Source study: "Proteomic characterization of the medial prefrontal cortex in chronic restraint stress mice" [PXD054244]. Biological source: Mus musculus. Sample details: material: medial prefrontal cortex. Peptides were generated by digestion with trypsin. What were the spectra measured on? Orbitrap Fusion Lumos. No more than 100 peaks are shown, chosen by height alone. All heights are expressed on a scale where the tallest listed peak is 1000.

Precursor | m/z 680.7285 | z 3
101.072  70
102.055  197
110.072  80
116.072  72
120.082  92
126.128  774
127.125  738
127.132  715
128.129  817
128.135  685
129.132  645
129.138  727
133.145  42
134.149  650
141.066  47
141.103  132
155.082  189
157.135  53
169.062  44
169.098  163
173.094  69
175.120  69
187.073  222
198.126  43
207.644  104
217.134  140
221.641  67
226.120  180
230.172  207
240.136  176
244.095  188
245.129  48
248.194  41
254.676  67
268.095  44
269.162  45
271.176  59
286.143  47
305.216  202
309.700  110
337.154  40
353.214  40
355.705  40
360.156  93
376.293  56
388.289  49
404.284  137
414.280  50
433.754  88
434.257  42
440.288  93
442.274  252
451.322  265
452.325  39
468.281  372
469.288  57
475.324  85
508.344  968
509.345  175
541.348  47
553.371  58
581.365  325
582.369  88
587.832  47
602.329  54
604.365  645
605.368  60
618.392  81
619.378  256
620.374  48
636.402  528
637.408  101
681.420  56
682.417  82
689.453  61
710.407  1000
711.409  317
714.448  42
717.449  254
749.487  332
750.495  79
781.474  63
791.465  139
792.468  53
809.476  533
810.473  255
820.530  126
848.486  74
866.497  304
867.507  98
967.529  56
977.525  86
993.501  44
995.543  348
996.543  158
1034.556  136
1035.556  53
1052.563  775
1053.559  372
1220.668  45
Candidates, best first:
  [TMTpro]-YIEVGEGPAALQGK[TMTpro] [0.99]
Modifications: a TMTpro tag on the N-terminus and a TMTpro tag on K14
Chemical formula: C80[13C]14H152N18[15N]4O27
Theoretical neutral mass: 2039.1548 Da
Share of listed intensity explained: 81%
Bond coverage: 12 of 13
Fragment annotation: [(101.072, "immonium Q"), (102.055, "immonium E"), (126.128, "reporter"), (127.125, "reporter"), (127.132, "reporter"), (128.129, "reporter"), (128.135, "reporter"), (129.132, "reporter"), (129.138, "reporter"), (133.145, "reporter"), (134.149, "reporter"), (141.103, "internal PA-CO"), (155.082, "internal GP"), (169.062, "internal GE-H2O"), (169.098, "internal PA"), (187.073, "internal GE"), (226.120, "internal GPA"), (240.136, "internal PAA"), (244.095, "internal GEG"), (254.676, "y2^2"), (286.143, "internal EVG"), (305.216, "cleaved tag"), (440.288, "a1"), (451.322, "y1"), (452.325, "y1+i"), (468.281, "b1"), (469.288, "b1+i"), (508.344, "y2"), (509.345, "y2+i"), (553.371, "a2"), (581.365, "b2"), (582.369, "b2+i"), (618.392, "y3-H2O"), (619.378, "y3-NH3"), (636.402, "y3"), (637.408, "y3+i"), (682.417, "a3"), (710.407, "b3"), (711.409, "b3+i"), (749.487, "y4"), (750.495, "y4+i"), (791.465, "b4-H2O"), (792.468, "b4-H2O+i"), (809.476, "b4"), (810.473, "b4+i"), (820.530, "y5"), (848.486, "b5-H2O"), (866.497, "b5"), (867.507, "b5+i"), (977.525, "b6-H2O"), (995.543, "b6"), (996.543, "b6+i"), (1034.556, "b7-H2O"), (1035.556, "b7-H2O+i"), (1052.563, "b7"), (1053.559, "b7+i")]